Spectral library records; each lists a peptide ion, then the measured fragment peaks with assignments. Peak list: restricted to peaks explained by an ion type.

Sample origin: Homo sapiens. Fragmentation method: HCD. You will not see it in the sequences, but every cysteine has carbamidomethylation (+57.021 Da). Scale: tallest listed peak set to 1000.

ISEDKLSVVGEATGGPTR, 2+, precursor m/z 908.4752
175.119 (91) [y1] 244.128 (110) [int. DK] 332.109 (87) [int. SED] 373.171 (58) [int. EDK]
445.192 (140) [b4] 460.203 (63) [int. SEDK] 487.263 (99) [y5] 555.276 (81) [b5-18]
573.290 (245) [b5] 588.314 (105) [y6] 658.374 (30) [a6] 659.346 (224) [y7]
668.363 (185) [b6-18] 686.375 (625) [b6] 743.895 (107) [y15^2+] 755.388 (65) [b7-18]
773.401 (133) [b7] 788.396 (118) [y8] 808.419 (94) [y16^2+] 845.409 (859) [y9]
851.943 (107) [y17^2+] 854.466 (132) [b8-18] 872.474 (216) [b8] 899.471 (230) [prec-18^2+]
944.476 (770) [y10] 953.537 (61) [b9-18] 971.536 (169) [b9] 1043.548 (348) [y11]
1130.578 (1000) [y12] 1157.605 (31) [b11] 1243.660 (444) [y13]
Confidence in the match: very strong, 99%

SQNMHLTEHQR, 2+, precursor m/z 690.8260
110.071 (152) [Imm-H] 175.119 (249) [y1] 199.071 (43) [b2-17] 216.098 (634) [b2]
269.104 (42) [int. MH] 286.150 (42) [y2-17] 303.177 (201) [y2] 330.140 (559) [b3]
383.149 (44) [int. NMH] 433.185 (45) [a4] 440.235 (398) [y3] 460.737 (327) [y7^2+]
461.180 (67) [b4] 569.275 (259) [y4] 570.247 (204) [a5] 583.282 (303) [y9^2+]
598.238 (359) [b5] 603.769 (41) [b10^2+] 638.800 (73) [y10-17^2+] 670.326 (910) [y5]
681.819 (253) [prec-18^2+] 682.313 (421) [prec-17^2+] 683.325 (72) [a6] 711.319 (241) [b6]
783.410 (931) [y6] 920.467 (1000) [y7] 1051.507 (274) [y8] 1165.553 (378) [y9]
1206.536 (59) [b10]
Confidence in the match: very strong, 99%